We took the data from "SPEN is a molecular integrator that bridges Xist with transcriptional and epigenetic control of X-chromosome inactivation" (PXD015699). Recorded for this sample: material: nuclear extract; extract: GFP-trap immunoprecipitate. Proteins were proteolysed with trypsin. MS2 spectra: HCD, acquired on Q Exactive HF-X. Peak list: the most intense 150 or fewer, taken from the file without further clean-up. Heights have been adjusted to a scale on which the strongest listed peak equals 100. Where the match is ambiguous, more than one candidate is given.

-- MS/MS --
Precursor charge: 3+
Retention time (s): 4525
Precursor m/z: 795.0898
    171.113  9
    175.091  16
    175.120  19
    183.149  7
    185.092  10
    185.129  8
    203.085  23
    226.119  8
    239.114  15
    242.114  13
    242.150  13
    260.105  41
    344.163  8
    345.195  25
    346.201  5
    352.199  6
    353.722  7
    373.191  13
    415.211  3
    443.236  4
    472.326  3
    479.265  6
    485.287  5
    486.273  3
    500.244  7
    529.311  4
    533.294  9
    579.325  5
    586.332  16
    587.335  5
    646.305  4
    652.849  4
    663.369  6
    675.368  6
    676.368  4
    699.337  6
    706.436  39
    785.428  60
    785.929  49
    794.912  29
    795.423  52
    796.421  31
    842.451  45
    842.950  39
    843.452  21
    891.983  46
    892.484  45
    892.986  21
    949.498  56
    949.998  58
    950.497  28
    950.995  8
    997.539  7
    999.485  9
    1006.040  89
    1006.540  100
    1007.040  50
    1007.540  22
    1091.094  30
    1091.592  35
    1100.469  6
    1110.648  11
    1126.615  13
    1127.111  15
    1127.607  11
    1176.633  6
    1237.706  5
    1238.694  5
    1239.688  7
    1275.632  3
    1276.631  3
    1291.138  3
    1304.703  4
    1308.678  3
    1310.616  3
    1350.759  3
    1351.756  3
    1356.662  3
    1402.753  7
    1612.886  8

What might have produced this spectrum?
MAGILDVNPFSGSPQSPQLIRR
P(correct): 0.99

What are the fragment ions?
175.12 [y1], 1238.69 [y11], 663.37 [y12 2+], 785.43 [y14 2+], 842.45 [y15 2+], 891.98 [y16 2+], 949.50 [y17 2+], 1006.04 [y18 2+], 1091.09 [y20 2+], 1126.62 [y21 2+], 203.09 [b2], 260.11 [b3], 373.19 [b4], 486.27 [b5], 175.09 [a2], 345.20 [a4], 171.11 [GI internal], 185.09 [SP internal], 226.12 [PQ internal], 242.11 [GSP internal], 242.15 [QL internal], 346.20 [a4 13C], 785.93 [y14 2+ 13C], 842.95 [y15 2+ 13C], 843.45 [y15 2+ 13C2], 892.48 [y16 2+ 13C], 892.99 [y16 2+ 13C2], 950.00 [y17 2+ 13C], 950.50 [y17 2+ 13C2], 951.00 [y17 2+ 13C3], 1006.54 [y18 2+ 13C], 1007.04 [y18 2+ 13C2], 1007.54 [y18 2+ 13C3], 1091.59 [y20 2+ 13C], 1127.11 [y21 2+ 13C], 1127.61 [y21 2+ 13C2], 1239.69 [y11 13C]

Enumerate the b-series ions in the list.
b2, b3, b4 and b5.

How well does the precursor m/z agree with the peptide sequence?
Using the theoretical m/z of 795.0899, one obtains an error of -0.1 ppm.

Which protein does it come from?
Nucleoporin NDC1 (Ndc1, Q8VCB1), residues 458 to 479.

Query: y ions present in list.
y1, y11, y12, y14, y15, y16, y17, y18, y20 and y21.